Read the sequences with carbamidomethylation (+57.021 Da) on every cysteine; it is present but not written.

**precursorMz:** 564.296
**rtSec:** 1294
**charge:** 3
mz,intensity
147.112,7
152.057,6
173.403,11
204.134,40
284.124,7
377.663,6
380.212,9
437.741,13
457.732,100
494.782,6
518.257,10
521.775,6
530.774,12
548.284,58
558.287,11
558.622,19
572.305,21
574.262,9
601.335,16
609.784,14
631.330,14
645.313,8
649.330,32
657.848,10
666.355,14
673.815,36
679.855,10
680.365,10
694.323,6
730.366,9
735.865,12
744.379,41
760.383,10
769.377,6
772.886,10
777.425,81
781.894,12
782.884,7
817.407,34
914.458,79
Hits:
* YRLDTKPGEINAEGK (99%)
Elemental formula: C73H119N21O25
Theoretical neutral mass: 1689.8686 Da
Cleavages seen: 10 of 14
Protein's organism: Ferrimicrobium acidiphilum
Observed mass: 1689.866 Da
Fragment annotation:
457.732: y9++
777.425: b6
914.458: y9
548.284: b4
744.379: b13++
204.134: y2
817.407: y8
649.330: b5
572.305: y11++
558.622: parent-NH3+++
437.741: b7++
735.865: b13-NH3++
530.774: b9++
558.287: parent-H2O+++
518.257: y5
760.383: y7
772.886: b14++
679.855: b12++
380.212: b6-H2O++
147.112: y1
284.124: internal PGE
521.775: y10++

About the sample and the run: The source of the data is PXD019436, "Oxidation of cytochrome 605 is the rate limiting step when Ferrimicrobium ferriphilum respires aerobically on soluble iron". The sample was sourced from Ferrimicrobium acidiphilum DSM 19497. Recorded for this sample: strain: DSM 19497; material: cells. Digestion was done with trypsin. Run on Orbitrap Fusion, fragmented with HCD.